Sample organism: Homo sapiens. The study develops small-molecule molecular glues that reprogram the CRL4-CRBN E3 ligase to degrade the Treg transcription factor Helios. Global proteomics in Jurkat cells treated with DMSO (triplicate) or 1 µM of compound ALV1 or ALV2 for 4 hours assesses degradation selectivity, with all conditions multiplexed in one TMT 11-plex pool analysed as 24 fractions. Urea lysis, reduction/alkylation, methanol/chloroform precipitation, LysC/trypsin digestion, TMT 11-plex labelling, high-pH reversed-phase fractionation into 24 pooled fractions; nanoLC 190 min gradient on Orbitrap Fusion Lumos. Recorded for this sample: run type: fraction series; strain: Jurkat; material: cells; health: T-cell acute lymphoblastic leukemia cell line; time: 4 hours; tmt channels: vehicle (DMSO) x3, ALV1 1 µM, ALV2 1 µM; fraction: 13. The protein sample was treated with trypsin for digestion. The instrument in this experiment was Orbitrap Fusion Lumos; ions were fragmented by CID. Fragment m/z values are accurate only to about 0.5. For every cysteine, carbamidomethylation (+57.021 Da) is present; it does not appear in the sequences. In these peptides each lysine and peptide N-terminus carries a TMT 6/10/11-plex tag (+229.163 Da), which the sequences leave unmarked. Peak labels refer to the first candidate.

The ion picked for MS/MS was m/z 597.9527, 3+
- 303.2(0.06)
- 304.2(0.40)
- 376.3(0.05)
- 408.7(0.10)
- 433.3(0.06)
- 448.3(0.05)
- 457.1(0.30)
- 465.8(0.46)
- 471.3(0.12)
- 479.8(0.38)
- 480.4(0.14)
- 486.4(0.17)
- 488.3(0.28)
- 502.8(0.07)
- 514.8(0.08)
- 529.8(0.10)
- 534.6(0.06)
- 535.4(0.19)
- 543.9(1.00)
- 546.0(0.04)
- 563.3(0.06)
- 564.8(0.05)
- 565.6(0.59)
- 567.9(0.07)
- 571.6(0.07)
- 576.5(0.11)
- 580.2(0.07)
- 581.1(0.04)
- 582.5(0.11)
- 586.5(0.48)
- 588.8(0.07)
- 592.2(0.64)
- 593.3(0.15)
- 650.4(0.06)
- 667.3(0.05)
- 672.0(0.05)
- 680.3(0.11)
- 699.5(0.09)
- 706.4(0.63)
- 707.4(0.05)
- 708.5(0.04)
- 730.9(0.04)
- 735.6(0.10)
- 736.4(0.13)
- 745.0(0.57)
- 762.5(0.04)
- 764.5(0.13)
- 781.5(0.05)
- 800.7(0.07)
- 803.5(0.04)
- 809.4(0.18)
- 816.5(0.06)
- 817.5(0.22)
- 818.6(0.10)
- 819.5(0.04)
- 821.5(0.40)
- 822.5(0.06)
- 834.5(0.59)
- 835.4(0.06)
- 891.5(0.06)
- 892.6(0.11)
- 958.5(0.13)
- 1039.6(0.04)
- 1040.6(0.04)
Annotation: y2 = 304.2 | y3 = 433.3 | y4 = 593.3 | y5 = 706.4 | y6 = 834.5 | y7²⁺ = 486.4 | y8²⁺ = 514.8 | b2 = 563.3 | b3 = 650.4 | b4 = 764.5 | b5 = 821.5 | b6 = 958.5 | b6²⁺ = 479.8 | b7²⁺ = 543.9 | b9²⁺ = 680.3 | b10²⁺ = 745.0 | b11²⁺ = 809.4 | y6-H2O = 816.5 | y6-H2O²⁺ = 408.7 | y11-H2O²⁺ = 699.5 | b5-H2O = 803.5 | a2 = 535.4 | prec-H2O³⁺ = 592.2 | y5 isotope = 707.4 | b5 isotope = 822.5 | y6 isotope = 835.4
Assignment: FWSNGHQLCEER [99%]
Mods: only the fixed ones; Theoretical neutral mass: 1790.8361 Da; Protein match: Nonsense-mediated mRNA decay factor SMG8 (SMG8, Q8ND04); Location: 558-569; Protein's organism: Homo sapiens; Observed mass: 1790.836 Da; Order taken from the database: F1-W2